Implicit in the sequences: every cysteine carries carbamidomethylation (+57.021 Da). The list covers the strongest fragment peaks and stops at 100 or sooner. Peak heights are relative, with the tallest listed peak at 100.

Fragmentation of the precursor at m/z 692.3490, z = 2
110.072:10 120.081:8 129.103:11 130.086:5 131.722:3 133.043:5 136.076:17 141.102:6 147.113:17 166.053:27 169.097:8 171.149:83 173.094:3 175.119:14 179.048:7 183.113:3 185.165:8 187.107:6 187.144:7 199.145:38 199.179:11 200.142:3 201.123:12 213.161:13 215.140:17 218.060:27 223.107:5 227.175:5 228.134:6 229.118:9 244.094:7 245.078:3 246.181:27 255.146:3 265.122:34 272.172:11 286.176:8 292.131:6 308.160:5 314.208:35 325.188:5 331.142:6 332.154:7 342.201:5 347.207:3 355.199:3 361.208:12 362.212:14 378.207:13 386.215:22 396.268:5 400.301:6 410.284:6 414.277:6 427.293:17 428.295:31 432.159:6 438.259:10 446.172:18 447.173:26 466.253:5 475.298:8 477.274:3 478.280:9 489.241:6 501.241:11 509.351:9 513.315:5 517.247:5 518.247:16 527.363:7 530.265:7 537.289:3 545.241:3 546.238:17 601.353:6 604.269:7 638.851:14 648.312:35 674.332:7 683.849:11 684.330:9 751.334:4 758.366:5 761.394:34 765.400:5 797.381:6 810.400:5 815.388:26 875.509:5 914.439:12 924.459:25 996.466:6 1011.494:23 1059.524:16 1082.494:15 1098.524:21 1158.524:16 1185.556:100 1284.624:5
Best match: VVSSSYLFDNPR 99%
PTMs: none | Monoisotopic mass: 1382.6830 Da | Matched intensity: 36% | Cleavages seen: 11 of 11 | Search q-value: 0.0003 | Measured neutral mass: 1382.683 Da | Stretches of unproven order: none
Peak labels: 1185.556: y(10) | 171.149: a(2) | 199.145: b(2) | 648.312: y(5) | 761.394: y(6) | 924.459: y(7) | 1011.494: y(8) | 386.215: y(3) | 1098.524: y(9) | 136.076: Imm-Y | 175.119: y(1) | 272.172: y(2) | 501.241: y(4) | 120.081: Imm-F | 286.176: b(3) | 1284.624: y(11) | 355.199: b(4)-H2O | 255.146: y(2)-NH3

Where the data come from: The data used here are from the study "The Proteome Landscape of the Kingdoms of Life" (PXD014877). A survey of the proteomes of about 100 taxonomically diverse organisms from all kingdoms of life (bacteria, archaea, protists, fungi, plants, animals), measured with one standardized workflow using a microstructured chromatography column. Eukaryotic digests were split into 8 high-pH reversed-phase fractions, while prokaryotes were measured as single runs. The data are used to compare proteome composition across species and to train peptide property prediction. Recorded for this sample: organism: Gallus gallus; fraction: high-pH fraction 7. Cleaved with trypsin. MS2 spectra: HCD, acquired on Q Exactive.